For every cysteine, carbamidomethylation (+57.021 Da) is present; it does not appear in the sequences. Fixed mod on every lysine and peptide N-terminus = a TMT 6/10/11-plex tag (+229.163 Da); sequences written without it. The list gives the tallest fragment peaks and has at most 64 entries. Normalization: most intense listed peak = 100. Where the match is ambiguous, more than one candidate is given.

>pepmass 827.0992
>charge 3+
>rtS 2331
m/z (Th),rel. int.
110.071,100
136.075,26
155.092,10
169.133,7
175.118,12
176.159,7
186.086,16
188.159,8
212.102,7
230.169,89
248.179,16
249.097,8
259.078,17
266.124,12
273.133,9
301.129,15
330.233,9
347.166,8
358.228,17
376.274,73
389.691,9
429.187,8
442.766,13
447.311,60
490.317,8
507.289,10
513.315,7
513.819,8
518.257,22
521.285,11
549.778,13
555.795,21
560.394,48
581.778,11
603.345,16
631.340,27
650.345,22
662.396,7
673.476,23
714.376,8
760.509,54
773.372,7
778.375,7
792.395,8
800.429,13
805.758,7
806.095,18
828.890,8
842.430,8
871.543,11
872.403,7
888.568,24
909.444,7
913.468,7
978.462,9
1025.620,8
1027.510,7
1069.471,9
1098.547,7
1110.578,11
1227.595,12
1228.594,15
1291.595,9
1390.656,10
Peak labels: {"376.274": "y1", "447.311": "y2", "560.394": "y3", "673.476": "y4", "760.509": "y5", "888.568": "y6", "1025.620": "y7", "513.315": "y7^2", "358.228": "b1", "518.257": "b2", "631.340": "b3", "778.375": "b4", "1291.595": "b9", "871.543": "y6-NH3", "714.376": "b4-CH4SO", "842.430": "b5-CH4SO", "913.468": "b6-CH4SO", "1027.510": "b7-CH4SO", "1098.547": "b8-CH4SO", "1227.595": "b9-CH4SO", "1390.656": "b10-CH4SO", "330.233": "a1", "603.345": "a3", "805.758": "precursor-CH4SO^3", "186.086": "internal AN", "266.124": "internal HQ", "273.133": "internal YH-CO", "301.129": "internal YH", "429.187": "internal YHQ", "110.071": "immonium H", "136.075": "immonium Y", "230.169": "cleaved tag", "513.819": "y7^2+i", "806.095": "precursor-CH4SO^3+i", "1228.594": "b9-CH4SO+i"}
Proposed peptides: {"QCIM[+15.9949]QANAEYHQSILAK": "99%"}
Modifications: oxidation on M4 | Theoretical neutral mass: 2478.2765 Da | Share of listed intensity explained: 72% | Taxon: Mus musculus | Precursor neutral mass: 2478.276 Da | Residues whose order the peaks leave open: Q5-E9

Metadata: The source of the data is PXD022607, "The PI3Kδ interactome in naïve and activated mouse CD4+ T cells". Source organism: Mus musculus. Proteins were subjected to digestion with trypsin. Setup: Q Exactive Plus, HCD.